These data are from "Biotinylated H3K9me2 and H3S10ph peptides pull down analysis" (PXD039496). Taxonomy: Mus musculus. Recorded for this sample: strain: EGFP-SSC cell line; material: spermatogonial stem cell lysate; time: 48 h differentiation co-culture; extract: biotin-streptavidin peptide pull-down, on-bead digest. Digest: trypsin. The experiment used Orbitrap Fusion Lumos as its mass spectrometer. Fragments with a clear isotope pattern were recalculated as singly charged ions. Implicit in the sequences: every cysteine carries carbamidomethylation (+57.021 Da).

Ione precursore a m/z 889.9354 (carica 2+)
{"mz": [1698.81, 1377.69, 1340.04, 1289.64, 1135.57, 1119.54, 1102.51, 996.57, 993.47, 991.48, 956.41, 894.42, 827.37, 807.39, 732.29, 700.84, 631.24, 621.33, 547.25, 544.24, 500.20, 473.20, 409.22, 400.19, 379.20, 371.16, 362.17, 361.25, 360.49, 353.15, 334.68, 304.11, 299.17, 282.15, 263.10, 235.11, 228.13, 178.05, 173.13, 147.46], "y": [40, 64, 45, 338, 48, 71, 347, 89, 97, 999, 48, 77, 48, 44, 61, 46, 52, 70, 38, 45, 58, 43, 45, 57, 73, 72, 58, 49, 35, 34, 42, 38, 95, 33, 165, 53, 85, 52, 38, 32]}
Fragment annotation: 228.13 VQ internal; 235.11 a2; 263.10 b2; 299.17 QGL internal; 361.25 y3; 362.17 b3; 371.16 PSGE internal; 400.19 DVQG internal; 473.20 b4-17; 500.20 PSGEE internal; 547.25 b5; 621.33 y5; 700.84 y13-17^2; 807.39 y7; 894.42 y8; 991.48 y9; 1102.51 y10-17; 1119.54 y10; 1289.64 y12
Suggested sequence: FDVQGLQPSGEEMTLK 99%
Modifications: none
Elemental formula: C77H123N19O27S
Share of listed intensity explained: 72%
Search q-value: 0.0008
Source protein: Ubiquitin-like modifier-activating enzyme 1 Y (Uba1y, P31254)
Residues: 958-973
Taxon: Mus musculus
Order not fixed by the main ion series: F1-D2, G10-E11, E12-M13, T14-K16